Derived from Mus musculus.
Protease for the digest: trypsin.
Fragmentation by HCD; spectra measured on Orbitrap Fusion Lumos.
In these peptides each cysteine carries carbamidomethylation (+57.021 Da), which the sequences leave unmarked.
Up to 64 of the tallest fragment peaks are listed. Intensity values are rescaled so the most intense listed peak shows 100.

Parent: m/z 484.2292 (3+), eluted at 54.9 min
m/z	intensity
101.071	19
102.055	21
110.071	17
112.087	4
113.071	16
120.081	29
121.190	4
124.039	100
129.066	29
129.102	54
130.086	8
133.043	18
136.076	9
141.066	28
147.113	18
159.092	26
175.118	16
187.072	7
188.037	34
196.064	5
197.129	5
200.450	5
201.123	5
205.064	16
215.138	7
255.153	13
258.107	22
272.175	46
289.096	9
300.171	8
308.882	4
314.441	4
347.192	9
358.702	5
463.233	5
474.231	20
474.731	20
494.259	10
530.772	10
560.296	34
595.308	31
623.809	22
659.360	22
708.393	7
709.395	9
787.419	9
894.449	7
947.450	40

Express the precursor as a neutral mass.
1449.666 Da, which is the difference m/z − 1.00728 multiplied by 3.

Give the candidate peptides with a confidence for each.
- GM(+15.99)WICQVCRPK (0.99)

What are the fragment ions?
imm(Q): 101.07
imm(R-NH3): 112.09
y1-H2O: 129.10
y1-NH3: 130.09
imm(C(cam)): 133.04
b2-CH4SO: 141.07
y1: 147.11
imm(W): 159.09
b2: 205.06
y7++: 474.23
y7++ isotope: 474.73
y8++: 530.77
y4: 560.30
y9++: 623.81
y5: 659.36
y6: 787.42
y7: 947.45
Apparently also in the isolation window: AGEITFAEK (2+), giving b2 129.07, b3 258.11, y3 347.19, y4 494.26, y5 595.31, y6 708.39, y8 894.45